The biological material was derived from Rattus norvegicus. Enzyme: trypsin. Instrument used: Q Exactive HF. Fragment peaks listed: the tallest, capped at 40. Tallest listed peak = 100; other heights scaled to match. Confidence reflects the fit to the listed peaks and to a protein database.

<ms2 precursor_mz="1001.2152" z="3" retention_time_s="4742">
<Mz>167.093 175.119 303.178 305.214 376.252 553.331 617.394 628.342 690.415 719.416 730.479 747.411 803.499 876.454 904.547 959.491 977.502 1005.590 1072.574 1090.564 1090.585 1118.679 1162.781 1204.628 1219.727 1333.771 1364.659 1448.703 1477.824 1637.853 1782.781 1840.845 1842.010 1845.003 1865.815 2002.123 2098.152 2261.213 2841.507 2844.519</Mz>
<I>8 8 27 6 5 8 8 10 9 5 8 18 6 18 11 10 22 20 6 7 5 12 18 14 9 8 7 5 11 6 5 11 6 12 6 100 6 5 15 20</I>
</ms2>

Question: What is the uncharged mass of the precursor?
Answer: Multiplying (m/z − 1.00728) by 3 gives a neutral mass of 3000.624 Da.

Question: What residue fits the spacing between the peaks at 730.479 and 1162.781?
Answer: The difference is 432.302, which corresponds to lysine (K) with a TMTpro tag, residue mass 432.302.

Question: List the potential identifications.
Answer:
#1 [+304.2071]-AQLIK[+304.2071]PYMTQEGEYLPLDQR, probability 99%

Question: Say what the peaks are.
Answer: 303.178 is y2; 1162.781 is b5; 628.342 is y5; 730.479 is b4; 175.119 is y1; 617.394 is b3; 1090.564 is y9; 305.214 is intact tag; 2098.152 is b13; 2261.213 is b14; 1448.703 is y12; 376.252 is b1

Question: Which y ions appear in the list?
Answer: y1, y2, y5, y9 and y12.

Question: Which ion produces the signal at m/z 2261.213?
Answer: The ion b14 gives the peak at m/z 2261.213; it corresponds to the first 14 residues (AQLIKPYMTQEGEY), charge 1+.

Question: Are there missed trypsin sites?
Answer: No missed sites.

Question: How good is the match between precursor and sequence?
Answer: From the calculated m/z, 1001.2153, an error of -0.1 ppm follows.